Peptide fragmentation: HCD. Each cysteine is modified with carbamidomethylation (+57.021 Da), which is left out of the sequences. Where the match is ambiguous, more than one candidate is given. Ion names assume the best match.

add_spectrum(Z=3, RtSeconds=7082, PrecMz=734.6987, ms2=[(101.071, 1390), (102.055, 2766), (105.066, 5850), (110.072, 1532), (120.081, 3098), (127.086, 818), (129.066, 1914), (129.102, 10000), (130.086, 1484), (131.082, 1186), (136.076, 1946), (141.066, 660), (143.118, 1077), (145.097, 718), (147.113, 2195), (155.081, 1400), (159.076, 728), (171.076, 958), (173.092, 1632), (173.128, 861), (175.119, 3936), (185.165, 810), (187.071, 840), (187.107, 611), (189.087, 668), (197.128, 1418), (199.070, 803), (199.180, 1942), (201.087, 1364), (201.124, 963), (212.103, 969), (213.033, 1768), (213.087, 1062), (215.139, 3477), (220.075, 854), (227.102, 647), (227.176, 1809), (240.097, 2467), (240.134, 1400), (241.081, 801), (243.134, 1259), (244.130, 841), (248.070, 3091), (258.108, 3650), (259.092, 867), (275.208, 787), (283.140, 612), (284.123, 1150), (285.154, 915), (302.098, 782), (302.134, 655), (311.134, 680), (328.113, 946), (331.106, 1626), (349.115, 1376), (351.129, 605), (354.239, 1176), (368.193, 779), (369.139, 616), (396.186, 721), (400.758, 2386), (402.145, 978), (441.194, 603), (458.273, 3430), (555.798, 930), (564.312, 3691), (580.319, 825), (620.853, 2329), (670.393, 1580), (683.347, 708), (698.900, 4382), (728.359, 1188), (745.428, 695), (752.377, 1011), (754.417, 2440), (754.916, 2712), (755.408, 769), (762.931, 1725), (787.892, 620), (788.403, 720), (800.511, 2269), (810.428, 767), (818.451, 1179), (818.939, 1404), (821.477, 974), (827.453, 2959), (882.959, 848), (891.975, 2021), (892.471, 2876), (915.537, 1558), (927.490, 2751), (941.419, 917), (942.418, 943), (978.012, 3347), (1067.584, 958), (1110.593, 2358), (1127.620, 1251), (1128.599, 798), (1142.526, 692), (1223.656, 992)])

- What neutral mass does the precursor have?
  Take the m/z, subtract 1.00728, multiply what remains by 3, and you get 2201.074 Da.

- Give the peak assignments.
    175.119 y1
  800.511 y7
  400.758 y7^2
  915.537 y8
  458.273 y8^2
  1127.620 y10
  564.312 y10^2
  620.853 y11^2
  670.393 y12^2
  698.900 y13^2
  762.931 y14^2
  827.453 y15^2
  891.975 y16^2
  927.490 y17^2
  978.012 y18^2
  248.070 b2
  349.115 b3
  1110.593 y10-NH3
  555.798 y10-NH3^2
  754.417 y14-NH3^2
  818.451 y15-H2O^2
  818.939 y15-NH3^2
  882.959 y16-H2O^2
  331.106 b3-H2O
  402.145 b4-H2O
  220.075 a2
  244.130 SGV internal
  284.123 TAE-H2O internal
  285.154 QGV internal
  302.134 TAE internal
  328.113 PDD internal
  101.071 immonium Q
  102.055 immonium E
  754.916 y14-NH3^2 isotope
  892.471 y16^2 isotope

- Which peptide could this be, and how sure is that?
  SCTAEEQGVLPDDLSGVIRR
Confidence: near certain, 99%

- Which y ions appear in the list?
  y1, y7, y8, y10, y11, y12, y13, y14, y15, y16, y17 and y18.